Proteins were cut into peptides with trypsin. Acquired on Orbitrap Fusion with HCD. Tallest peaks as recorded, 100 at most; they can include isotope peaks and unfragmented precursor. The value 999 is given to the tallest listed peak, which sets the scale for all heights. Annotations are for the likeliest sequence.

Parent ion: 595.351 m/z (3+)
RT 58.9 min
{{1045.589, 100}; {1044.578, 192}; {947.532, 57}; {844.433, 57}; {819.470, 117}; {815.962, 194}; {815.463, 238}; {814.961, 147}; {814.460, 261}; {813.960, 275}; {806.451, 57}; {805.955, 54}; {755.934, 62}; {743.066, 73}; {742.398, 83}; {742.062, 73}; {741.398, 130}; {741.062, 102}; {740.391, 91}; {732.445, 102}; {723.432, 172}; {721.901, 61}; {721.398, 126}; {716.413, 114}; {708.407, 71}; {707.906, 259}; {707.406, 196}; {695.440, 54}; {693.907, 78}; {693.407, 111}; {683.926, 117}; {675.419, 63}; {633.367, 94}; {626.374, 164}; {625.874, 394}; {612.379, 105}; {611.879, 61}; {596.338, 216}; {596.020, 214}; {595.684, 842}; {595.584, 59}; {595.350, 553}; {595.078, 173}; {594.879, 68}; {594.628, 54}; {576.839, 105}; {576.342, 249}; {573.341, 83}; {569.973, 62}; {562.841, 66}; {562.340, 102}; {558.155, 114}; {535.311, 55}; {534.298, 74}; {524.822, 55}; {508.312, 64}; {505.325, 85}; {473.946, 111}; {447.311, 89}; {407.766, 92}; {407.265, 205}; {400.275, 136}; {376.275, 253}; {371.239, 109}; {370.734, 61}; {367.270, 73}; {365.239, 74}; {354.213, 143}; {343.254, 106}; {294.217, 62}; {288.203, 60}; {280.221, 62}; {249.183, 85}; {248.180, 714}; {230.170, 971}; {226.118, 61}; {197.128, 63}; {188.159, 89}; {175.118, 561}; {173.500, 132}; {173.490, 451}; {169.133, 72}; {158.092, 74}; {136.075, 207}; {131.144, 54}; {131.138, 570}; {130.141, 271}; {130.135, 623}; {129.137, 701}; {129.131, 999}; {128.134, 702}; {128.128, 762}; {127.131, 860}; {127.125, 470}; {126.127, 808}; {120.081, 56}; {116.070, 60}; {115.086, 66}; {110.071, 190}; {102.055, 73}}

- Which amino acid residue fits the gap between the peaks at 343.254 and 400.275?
  The observed gap, 57.021, agrees with the residue mass of glycine (G), 57.021.

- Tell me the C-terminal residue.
  It is arginine (R).

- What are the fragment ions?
  y1 +R = 175.118 | y3 +PV = 371.239 | y4 +Y = 534.298 | y5 +V = 633.367 | y6 +V = 732.445 | y7 +S = 819.470 | y8 +Q = 947.532 | y9 +P = 1044.578 | y13^2 = 721.398 | b1 +[TMT6plex]-L = 343.254 | b2 +G = 400.275 | b5^2 +PSR = 370.734 | b9^2 = 576.342 | b10^2 +V = 625.874 | b11^2 +Y = 707.406 | b12^2 +P = 755.934 | y1-NH3 = 158.092 | y3-NH3 = 354.213 | b5-NH3 = 723.432 | prec^3 = 595.350 | Imm-Y = 136.075 | intact tag = 230.170 | reporter ion = 126.127 | reporter ion = 127.125 | reporter ion = 127.131 | reporter ion = 128.128 | reporter ion = 128.134 | reporter ion = 129.131 | reporter ion = 129.137 | reporter ion = 130.135 | reporter ion = 130.141 | reporter ion = 131.138 | reporter ion = 131.144 | b9^2 iso1 = 576.839 | prec^3 iso1 = 595.684 | prec^3 iso2 = 596.020 | b10^2 iso1 = 626.374 | b11^2 iso1 = 707.906 | b11^2 iso2 = 708.407 | y13^2 iso1 = 721.901 | y9 iso1 = 1045.589

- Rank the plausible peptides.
  [TMT6plex]-LGPSRPQSVVYPVR (prob. 0.99)